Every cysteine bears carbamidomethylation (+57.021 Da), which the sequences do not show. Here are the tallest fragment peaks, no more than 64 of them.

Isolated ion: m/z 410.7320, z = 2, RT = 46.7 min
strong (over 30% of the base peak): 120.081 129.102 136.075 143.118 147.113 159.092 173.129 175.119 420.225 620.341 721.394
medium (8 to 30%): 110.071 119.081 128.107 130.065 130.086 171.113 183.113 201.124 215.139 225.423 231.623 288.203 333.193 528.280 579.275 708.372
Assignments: 129.102 y1-H2O, 147.113 y1, 173.129 a2, 721.394 y6, 420.225 y3, 620.341 y5, 159.092 imm W, 333.193 y2, 201.124 b2, 130.086 y1-NH3, 183.113 b2-H2O
Rank 1: VTSISWK
Confidence in the match: almost certain, 99%
Could also be: none in contention
Mods: none; Monoisotopic mass: 819.4491 Da; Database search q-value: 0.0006; Taxon: Solanum lycopersicum; Order not shown by the fragments: S3-I4

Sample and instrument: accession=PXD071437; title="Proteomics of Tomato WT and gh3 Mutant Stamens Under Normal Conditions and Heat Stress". Sample organism: Solanum lycopersicum. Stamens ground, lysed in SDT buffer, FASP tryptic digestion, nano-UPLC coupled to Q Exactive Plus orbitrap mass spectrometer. Recorded for this sample: strain: Micro-Tom; material: stamens from 10 mm floral buds. The enzyme used for digestion was trypsin.